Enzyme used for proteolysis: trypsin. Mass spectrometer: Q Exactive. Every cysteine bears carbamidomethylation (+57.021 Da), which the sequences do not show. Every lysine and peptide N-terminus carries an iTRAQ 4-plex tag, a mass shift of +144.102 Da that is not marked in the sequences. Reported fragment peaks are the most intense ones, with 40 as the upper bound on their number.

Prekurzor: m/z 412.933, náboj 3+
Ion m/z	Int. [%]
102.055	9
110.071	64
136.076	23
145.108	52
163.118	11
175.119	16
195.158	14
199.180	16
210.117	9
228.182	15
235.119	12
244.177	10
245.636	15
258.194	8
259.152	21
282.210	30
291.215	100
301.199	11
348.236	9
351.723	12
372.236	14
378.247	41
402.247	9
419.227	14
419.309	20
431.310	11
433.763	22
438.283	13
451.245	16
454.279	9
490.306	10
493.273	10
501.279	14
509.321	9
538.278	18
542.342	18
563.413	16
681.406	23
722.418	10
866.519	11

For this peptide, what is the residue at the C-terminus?
The residue is lysine (K).

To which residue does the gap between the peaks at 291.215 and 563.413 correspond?
Gap of 272.198 observed, consistent with residue mass 272.197 for lysine (K) with an iTRAQ 4-plex tag.

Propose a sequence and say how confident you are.
  LITSDKK [secure, 98%]

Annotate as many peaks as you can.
{"145.108": "whole tag", "258.194": "b1", "282.210": "y2++", "291.215": "y1", "433.763": "y5++", "490.306": "y6++", "563.413": "y2", "866.519": "y5"}

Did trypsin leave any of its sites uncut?
1, after K6.